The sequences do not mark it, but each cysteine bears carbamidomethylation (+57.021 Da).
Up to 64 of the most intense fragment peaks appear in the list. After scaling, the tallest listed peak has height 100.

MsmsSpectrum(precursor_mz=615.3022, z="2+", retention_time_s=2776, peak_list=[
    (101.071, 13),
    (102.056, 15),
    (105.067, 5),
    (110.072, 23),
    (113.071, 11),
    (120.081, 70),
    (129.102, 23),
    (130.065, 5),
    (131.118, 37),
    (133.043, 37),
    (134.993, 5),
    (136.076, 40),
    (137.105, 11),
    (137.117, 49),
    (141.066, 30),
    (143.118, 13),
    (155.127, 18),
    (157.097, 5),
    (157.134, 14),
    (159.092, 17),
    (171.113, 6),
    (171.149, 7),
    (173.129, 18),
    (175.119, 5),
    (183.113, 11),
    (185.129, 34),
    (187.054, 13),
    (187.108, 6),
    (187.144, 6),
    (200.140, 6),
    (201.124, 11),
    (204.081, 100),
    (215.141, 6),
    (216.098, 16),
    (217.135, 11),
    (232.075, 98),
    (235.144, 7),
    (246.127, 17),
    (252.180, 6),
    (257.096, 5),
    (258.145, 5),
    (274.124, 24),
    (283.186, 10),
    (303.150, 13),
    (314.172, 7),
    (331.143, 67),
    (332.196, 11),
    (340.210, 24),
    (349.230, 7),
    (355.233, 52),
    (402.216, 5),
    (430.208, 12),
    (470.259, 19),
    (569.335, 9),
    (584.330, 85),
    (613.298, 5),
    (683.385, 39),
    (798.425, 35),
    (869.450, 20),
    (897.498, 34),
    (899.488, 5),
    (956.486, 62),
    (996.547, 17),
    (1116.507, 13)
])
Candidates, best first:
- ICSWNVDGLR[Label:13C(6)15N(4)] (0.99)
PTMs: a heavy SILAC label on R10; Precursor mass error: +0.0 ppm; Matched intensity: 22%; From protein: DNA repair nuclease/redox regulator APEX1 (APEX1, P27695); Precursor neutral mass: 1228.590 Da; Order not fixed by the main ion series: W4-N5, G8-L9
Annotated peaks:
ion	m/z
y1	185.129
y3	355.233
y4	470.259
y5	569.335
y7	869.450
y8	956.486
y9	1116.507
b2	274.124
a2	246.127
Imm-C(cam)	133.043
Imm-W	159.092

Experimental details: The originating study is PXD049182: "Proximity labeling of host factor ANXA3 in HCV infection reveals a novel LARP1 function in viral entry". Sample conditions: organism: Homo sapiens; hepatitis C virus; strain: Huh7.5; material: cell lysate streptavidin pull-down; extract: biotinylated proteins, streptavidin enrichment, in-gel trypsin digest. The digesting enzyme was trypsin. Instrument: Q Exactive; fragmentation: HCD.